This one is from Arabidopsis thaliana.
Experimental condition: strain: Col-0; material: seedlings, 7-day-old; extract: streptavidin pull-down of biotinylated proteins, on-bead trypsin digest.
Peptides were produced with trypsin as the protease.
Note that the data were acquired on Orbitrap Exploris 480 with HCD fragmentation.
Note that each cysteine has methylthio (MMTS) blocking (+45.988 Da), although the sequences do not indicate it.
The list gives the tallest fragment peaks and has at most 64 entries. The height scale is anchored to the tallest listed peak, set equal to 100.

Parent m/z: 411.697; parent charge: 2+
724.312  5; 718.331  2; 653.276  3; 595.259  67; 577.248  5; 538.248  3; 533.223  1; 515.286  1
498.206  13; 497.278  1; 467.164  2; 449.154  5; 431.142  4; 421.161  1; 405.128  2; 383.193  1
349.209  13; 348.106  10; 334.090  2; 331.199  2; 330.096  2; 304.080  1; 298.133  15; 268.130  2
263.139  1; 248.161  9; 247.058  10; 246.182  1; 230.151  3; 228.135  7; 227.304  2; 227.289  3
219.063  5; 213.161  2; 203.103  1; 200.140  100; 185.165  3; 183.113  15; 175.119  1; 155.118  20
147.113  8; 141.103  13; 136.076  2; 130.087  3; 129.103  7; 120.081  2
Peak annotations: y1+ (147.113); y2+ (248.161); y3+ (349.209); y4+ (498.206); y5+ (595.259); y5++ (298.133); b2+ (228.135); y1-H2O+ (129.103); y1-NH3+ (130.087); y2-H2O+ (230.151); y3-H2O+ (331.199); y5-H2O+ (577.248); a2+ (200.140); int(TT) (203.103); int(PC-CO) (219.063); int(PC) (247.058); int(PCT-H2O) (330.096); int(PCT) (348.106); int(PCTT) (449.154)
Match: NIPCTTK, near certain, 99%
Mods: only the fixed ones
Explained intensity: 74%
Backbone bonds with an ion: 5 of 6